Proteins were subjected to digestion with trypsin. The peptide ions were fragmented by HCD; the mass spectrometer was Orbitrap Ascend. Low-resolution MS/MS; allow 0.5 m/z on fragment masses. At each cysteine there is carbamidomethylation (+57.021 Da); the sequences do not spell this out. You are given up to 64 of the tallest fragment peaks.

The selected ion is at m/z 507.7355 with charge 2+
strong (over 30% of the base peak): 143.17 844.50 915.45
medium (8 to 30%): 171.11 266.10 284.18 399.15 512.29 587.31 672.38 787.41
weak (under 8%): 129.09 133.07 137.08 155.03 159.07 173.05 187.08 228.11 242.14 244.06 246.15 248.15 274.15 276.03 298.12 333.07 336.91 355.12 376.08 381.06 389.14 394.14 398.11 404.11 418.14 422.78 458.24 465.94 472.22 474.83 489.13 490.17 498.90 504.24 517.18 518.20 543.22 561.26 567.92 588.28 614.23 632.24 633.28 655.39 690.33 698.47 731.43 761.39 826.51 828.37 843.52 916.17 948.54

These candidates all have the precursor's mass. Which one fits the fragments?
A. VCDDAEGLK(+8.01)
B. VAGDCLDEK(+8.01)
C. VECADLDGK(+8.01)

Answer: B, VAGDCLDEK(+8.01). The b and y ion matches total 7 for A, 15 for B and 5 for C.

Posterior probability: 99%
Peak annotations:
155.03 → y1
284.18 → y2
399.15 → y3
512.29 → y4
672.38 → y5
336.91 → y5^2
787.41 → y6
844.50 → y7
422.78 → y7^2
915.45 → y8
171.11 → b2
731.43 → b7
137.08 → y1-H2O
266.10 → y2-H2O
826.51 → y7-H2O
143.17 → a2
498.90 → parent-H2O^2